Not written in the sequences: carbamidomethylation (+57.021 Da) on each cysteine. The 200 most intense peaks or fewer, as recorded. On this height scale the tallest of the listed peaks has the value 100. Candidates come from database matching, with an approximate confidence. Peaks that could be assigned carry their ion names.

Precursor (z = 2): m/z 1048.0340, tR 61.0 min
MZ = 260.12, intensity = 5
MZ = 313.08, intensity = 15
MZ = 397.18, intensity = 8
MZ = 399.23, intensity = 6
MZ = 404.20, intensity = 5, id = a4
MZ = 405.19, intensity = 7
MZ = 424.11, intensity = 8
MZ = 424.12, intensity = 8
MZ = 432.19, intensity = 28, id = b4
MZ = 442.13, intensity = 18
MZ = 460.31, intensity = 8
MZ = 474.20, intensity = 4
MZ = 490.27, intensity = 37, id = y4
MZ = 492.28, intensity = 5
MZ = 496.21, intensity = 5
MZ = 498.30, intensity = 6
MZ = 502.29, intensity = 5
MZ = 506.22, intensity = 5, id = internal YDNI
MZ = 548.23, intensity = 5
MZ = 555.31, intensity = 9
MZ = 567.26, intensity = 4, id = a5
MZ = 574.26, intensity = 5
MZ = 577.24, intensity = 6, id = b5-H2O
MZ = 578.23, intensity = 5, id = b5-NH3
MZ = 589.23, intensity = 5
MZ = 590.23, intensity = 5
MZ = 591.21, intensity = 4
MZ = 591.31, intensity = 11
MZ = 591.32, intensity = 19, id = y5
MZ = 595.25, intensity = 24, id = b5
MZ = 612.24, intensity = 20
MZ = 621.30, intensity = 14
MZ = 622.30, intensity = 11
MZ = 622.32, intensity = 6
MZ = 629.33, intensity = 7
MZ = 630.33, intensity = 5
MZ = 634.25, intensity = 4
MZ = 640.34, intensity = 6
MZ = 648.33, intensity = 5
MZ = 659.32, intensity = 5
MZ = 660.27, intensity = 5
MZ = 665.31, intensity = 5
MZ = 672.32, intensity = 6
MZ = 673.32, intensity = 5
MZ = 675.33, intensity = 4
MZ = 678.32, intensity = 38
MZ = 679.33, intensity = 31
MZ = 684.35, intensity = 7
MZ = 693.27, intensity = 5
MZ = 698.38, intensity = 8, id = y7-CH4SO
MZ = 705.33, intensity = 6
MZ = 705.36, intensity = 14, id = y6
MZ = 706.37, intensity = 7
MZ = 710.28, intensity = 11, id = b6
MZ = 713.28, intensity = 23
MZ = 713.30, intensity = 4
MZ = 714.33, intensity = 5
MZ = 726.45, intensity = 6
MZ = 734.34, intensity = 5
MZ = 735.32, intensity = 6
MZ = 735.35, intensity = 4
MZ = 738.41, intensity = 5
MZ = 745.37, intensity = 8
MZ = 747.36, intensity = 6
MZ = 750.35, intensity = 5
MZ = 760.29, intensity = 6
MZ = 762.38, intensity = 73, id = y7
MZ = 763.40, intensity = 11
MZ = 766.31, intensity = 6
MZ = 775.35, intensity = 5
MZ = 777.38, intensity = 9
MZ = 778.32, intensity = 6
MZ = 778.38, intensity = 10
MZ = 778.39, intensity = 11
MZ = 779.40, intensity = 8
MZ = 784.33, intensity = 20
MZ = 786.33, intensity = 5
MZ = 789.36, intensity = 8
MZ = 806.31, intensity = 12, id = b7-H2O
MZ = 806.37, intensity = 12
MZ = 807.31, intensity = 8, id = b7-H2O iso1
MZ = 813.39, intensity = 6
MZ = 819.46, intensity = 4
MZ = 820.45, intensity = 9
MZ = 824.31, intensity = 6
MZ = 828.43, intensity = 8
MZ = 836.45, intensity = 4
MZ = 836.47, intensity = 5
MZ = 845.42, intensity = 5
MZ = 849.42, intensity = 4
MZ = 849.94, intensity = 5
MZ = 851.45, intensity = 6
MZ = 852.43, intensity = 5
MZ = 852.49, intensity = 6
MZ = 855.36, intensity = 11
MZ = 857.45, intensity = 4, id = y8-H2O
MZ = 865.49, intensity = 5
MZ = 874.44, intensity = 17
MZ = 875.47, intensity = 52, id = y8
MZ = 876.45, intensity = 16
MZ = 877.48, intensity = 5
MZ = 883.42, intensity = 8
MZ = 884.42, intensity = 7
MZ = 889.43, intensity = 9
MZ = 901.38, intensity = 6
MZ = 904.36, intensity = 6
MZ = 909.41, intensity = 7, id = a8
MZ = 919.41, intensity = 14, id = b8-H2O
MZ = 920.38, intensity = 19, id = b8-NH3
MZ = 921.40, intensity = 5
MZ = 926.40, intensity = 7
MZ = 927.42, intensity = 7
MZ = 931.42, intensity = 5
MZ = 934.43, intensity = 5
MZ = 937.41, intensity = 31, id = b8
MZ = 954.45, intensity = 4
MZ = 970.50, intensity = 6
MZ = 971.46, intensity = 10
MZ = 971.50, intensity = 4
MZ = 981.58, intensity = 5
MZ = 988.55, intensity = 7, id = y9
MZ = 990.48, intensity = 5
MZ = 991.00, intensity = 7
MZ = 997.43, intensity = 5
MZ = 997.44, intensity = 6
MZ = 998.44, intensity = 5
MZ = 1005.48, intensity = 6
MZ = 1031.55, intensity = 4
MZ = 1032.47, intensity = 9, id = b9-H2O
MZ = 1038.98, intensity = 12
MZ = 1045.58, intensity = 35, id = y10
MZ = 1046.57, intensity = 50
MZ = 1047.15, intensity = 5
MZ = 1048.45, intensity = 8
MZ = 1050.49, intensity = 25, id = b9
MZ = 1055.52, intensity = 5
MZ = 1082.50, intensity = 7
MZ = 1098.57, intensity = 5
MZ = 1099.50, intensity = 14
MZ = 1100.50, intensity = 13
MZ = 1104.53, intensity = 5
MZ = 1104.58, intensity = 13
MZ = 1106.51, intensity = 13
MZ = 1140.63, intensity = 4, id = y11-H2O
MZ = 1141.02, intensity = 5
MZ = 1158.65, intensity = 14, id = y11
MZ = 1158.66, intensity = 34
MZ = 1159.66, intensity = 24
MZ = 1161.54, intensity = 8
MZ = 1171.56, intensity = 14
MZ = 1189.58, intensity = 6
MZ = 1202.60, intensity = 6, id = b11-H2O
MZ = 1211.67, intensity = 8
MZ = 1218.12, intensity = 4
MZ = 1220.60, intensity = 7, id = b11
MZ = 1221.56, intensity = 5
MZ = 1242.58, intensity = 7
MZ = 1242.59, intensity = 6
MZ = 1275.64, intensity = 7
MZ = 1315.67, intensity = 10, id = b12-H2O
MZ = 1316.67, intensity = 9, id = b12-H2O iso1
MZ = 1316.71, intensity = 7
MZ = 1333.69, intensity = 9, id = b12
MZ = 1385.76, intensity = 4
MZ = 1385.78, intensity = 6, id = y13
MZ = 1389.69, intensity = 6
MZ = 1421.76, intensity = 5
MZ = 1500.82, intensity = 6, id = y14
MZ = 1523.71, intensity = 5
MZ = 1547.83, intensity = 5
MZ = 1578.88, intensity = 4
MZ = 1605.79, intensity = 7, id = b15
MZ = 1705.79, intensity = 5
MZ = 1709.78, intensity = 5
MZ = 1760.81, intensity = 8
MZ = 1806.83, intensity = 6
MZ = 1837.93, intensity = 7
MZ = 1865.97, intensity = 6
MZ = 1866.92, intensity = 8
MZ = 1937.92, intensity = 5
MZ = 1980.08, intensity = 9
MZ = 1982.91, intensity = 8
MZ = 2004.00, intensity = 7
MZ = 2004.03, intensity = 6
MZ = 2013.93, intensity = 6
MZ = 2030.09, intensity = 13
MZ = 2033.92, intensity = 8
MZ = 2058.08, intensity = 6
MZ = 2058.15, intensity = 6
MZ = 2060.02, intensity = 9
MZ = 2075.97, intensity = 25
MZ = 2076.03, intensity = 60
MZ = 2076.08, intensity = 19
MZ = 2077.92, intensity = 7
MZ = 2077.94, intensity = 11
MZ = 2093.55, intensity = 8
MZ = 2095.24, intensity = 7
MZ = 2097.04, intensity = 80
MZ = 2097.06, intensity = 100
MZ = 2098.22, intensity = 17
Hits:
1. MSNVYDNILGLIGNTPM(ox)VK [0.99]
Monoisotopic mass: 2094.0489 Da
Error: +2.1 ppm
Backbone bonds with an ion: 11 of 18
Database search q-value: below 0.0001
Neutral mass: 2094.053 Da
Order not shown by the fragments: M1-V4, N7-I8, P16-K19
Another precursor seems to contribute: FLEEEQLVDLVVGPDAYR (2+), giving y5 621.30, y6 678.32, y8 876.45, b7 889.43, y12 1316.71

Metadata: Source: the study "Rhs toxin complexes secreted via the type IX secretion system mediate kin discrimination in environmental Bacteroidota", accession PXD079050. The biological material was derived from Chryseobacterium nematophagum. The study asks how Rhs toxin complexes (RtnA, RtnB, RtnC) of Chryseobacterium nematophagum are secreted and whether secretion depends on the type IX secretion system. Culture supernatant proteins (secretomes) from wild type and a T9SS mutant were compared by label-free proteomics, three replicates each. Conditions of this sample: material: culture supernatant (secreted proteins); time: overnight culture; extract: TCA precipitation. Protein cleavage by trypsin. Run on timsTOF HT.